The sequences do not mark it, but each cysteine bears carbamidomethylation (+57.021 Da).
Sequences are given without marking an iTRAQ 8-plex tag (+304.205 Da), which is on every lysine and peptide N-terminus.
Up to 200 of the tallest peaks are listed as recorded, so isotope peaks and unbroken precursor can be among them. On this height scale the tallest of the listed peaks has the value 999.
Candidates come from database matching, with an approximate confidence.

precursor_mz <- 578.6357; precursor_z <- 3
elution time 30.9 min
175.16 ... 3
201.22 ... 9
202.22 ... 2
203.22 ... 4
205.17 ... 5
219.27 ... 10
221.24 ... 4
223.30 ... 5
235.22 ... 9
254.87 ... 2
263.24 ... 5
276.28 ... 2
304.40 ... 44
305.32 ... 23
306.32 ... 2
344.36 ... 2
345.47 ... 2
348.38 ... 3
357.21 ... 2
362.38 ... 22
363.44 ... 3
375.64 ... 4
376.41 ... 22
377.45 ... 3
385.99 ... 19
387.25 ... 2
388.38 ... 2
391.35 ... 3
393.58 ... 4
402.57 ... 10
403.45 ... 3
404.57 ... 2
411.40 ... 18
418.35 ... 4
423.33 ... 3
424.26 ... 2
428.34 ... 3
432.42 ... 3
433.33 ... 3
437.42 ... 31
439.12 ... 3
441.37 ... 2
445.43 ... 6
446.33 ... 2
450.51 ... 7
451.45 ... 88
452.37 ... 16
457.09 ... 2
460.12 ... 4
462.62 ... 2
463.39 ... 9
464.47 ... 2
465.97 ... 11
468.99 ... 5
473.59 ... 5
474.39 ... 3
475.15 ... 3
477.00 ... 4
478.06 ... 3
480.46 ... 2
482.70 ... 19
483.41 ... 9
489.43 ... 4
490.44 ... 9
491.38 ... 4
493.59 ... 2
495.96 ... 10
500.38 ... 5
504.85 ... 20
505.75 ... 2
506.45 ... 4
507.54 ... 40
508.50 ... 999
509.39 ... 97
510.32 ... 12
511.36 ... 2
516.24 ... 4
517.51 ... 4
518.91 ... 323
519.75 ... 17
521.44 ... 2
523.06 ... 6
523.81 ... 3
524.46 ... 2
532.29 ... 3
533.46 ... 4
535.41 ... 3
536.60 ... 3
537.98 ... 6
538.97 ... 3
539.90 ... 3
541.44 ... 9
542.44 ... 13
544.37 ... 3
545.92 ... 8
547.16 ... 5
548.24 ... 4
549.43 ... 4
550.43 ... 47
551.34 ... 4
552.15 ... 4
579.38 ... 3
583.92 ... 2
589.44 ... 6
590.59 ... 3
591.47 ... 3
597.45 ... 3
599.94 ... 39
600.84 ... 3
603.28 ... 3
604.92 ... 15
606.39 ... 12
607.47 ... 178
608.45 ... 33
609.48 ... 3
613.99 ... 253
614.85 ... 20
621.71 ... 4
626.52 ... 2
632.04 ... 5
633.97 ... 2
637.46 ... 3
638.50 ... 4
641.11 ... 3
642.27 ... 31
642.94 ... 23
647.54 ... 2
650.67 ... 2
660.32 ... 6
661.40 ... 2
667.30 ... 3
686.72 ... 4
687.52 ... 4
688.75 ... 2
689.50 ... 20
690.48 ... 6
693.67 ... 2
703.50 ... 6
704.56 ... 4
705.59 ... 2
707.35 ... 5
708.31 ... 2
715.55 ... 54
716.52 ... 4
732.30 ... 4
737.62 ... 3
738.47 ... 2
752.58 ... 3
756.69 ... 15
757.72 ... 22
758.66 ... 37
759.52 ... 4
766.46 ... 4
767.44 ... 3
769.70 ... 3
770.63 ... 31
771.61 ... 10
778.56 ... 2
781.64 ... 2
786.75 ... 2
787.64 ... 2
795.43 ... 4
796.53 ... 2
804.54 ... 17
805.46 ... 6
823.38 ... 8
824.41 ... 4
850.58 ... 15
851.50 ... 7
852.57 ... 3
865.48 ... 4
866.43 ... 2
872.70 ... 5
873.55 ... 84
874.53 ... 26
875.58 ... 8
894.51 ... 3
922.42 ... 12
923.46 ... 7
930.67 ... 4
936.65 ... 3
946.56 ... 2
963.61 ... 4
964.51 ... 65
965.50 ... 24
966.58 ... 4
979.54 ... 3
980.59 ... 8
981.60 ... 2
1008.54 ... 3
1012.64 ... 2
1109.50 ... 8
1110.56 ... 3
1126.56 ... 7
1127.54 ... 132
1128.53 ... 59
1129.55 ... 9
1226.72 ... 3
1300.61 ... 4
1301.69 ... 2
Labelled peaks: 451.45 = y1 +K; 508.50 = y2 +G; 607.47 = y3 +V; 304.40 = y3++; 770.63 = y4 +Y; 362.38 = b1 +G; 689.50 = b4 +PTE; 964.51 = b6 +DC; 1127.54 = b7 +Y; 613.99 = b8++ +V; 642.27 = b9++ +G; 363.44 = b1 iso1; 452.37 = y1 iso1; 509.39 = y2 iso1; 608.45 = y3 iso1; 690.48 = b4 iso1; 771.61 = y4 iso1; 965.50 = b6 iso1; 1128.53 = b7 iso1
Possible sequences:
1. GPTEDCYVGK	99%
Modified residues: only the fixed ones; Error: -3.6 ppm; Share of listed intensity explained: 57%; Measured neutral mass: 1732.885 Da

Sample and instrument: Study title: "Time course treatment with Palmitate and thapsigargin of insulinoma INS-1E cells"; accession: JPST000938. Source species: Rattus rattus. Recorded for this sample: material: INS-1E insulinoma cells; strain: INS-1E. Digestion: trypsin. Note that the data were acquired on LTQ Orbitrap Velos with CID fragmentation. Fragment tolerance: 0.5 m/z.